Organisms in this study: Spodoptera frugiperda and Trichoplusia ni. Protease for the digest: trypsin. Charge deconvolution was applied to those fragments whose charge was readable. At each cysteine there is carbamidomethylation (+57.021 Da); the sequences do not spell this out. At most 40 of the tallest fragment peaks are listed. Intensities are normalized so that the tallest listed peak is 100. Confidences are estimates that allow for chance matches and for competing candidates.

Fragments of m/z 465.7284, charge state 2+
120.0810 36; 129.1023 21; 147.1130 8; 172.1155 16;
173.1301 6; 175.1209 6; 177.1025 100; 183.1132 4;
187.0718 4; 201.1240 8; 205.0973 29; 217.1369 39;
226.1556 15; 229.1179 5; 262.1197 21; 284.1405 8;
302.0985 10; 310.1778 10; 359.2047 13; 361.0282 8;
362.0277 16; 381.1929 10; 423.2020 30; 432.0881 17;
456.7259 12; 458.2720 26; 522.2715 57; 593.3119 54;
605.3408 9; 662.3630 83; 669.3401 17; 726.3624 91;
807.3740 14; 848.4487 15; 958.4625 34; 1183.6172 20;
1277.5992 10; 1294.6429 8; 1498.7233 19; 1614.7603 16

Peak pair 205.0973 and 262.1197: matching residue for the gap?
The gap comes to 57.0224. The residue that fits is glycine (G), residue mass 57.0215.

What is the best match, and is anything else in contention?
- GFGFVTM(ox)R, very strong, 99%

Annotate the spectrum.
120.0810: Imm-F, 173.1301: int VT-CO, 175.1209: y1, 177.1025: a2, 183.1132: int VT-H2O, 201.1240: int VT, 205.0973: b2, 262.1197: b3, 359.2047: y3-CH4SO, 423.2020: y3, 456.7259: prec-H2O 2+, 458.2720: y4-CH4SO, 522.2715: y4, 605.3408: y5-CH4SO, 662.3630: y6-CH4SO, 669.3401: y5, 726.3624: y6

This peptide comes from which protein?
Palmitoyltransferase (SFRICE_005527, A0A2H1V8T3, Spodoptera frugiperda), residues 263 to 270; the same sequence is also encoded elsewhere (other genes: 1).